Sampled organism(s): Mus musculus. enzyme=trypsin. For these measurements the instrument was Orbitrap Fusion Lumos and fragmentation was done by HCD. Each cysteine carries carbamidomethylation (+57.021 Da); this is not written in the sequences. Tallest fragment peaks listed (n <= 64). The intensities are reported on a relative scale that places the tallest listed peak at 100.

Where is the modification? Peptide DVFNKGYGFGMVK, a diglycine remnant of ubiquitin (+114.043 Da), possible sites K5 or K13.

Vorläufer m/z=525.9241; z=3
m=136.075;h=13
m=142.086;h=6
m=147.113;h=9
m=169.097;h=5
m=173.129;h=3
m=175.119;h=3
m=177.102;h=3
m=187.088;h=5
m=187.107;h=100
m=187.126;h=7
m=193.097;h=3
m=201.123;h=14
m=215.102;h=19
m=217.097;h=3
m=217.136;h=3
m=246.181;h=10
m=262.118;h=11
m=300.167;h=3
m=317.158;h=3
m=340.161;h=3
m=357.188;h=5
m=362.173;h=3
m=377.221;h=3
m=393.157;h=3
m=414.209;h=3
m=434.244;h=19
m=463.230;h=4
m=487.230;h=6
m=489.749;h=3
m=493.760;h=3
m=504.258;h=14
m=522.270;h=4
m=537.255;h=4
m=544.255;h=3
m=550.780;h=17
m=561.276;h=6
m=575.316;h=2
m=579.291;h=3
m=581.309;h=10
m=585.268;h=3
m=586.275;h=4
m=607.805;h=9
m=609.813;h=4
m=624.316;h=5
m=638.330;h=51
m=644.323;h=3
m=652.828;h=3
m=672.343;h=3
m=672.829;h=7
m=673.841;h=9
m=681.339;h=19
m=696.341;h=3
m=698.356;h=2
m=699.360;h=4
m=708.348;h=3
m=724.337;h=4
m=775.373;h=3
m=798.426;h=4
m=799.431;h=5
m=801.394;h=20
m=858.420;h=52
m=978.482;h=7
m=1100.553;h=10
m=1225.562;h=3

Compatible with y6 at 638.330, y7 at 801.394 and y8 at 858.420: K5. Not compatible: K13. The modification lies on K5, hence DVFNK[GG]GYGFGMVK.

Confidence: 0.99
Peak annotations:
147.11 y1
246.18 y2
377.22 y3
434.24 y4
581.31 y5
638.33 y6
801.39 y7
858.42 y8
1100.55 y9
550.78 y9^2
607.81 y10^2
681.34 y11^2
215.10 b2
362.17 b3
775.37 b6
672.83 y11-17^2
187.11 a2
262.12 internal FN
300.17 internal K[GG]G
357.19 internal NK[GG]
393.16 internal GFGM
414.21 internal NK[GG]G
463.23 internal K[GG]GY
504.26 internal FNK[GG]
561.28 internal FNK[GG]G
136.08 Y immonium